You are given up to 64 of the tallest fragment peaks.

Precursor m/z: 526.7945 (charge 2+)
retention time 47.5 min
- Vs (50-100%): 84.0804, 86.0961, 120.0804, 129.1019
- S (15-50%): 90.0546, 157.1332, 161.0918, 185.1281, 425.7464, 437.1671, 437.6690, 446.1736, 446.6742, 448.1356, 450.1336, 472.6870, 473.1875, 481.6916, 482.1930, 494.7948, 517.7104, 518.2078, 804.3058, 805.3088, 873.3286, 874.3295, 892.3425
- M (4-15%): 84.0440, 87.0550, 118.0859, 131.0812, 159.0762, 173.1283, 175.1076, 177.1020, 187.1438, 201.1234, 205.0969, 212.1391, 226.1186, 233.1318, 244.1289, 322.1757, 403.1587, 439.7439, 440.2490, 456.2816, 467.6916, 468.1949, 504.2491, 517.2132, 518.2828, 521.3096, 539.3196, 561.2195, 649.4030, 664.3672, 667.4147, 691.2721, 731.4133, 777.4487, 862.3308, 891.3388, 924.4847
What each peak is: 118.09 -> y1+ +V, 175.11 -> y2+ +G, 322.18 -> y3+ +F, 664.37 -> y6+ +DKV, 777.45 -> y7+ +I, 924.48 -> y8+ +M[Oxidation], 504.25 -> b4+, 731.41 -> b6+ +KV, 439.74 -> b7++ +F, 212.14 -> b2-CH4SO+, 440.25 -> b4-CH4SO+, 667.41 -> b6-CH4SO+, 494.79 -> precursor-CH4SO++, 518.28 -> precursor-NH3++, 84.08 -> K-NH3 immonium, 86.10 -> L/I immonium, 120.08 -> F immonium
Best match: KM[Oxidation]IDKVFGV
Posterior probability: 0.99
Modifications: oxidation on M2 | Molecular formula: C48H81N11O13S | Calculated mass: 1051.5736 Da | Share of listed intensity explained: 32% | Bond coverage: 7 of 8 | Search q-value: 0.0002 | Source protein: Centrosomal protein of 170 kDa (CEP170, Q5SW79) | Protein positions: 518-526 | Measured neutral mass: 1051.574 Da

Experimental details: The sample material stems from Homo sapiens. HLA-I complexes from SK-N-MC/HLA-A*02:01 cells were immunoprecipitated (bb7.2 then w6/32) and acid-eluted. Peptides were fractionated on monolithic C18 RP-HPLC into pools, then analysed label-free on an Orbitrap Fusion. The sample: run type: fraction series; strain: SK-N-MC expressing HLA-A*02:01; material: cells; health: Ewing sarcoma; treatment: interferon gamma; dose: 100 IU/mL; time: 24 h; extract: HLA class I peptides (bb7.2 immunoprecipitation); fraction: 2. No enzymatic digestion preceded the measurement of these peptides. The mass spectrometer used was Orbitrap Fusion, with HCD as the fragmentation method.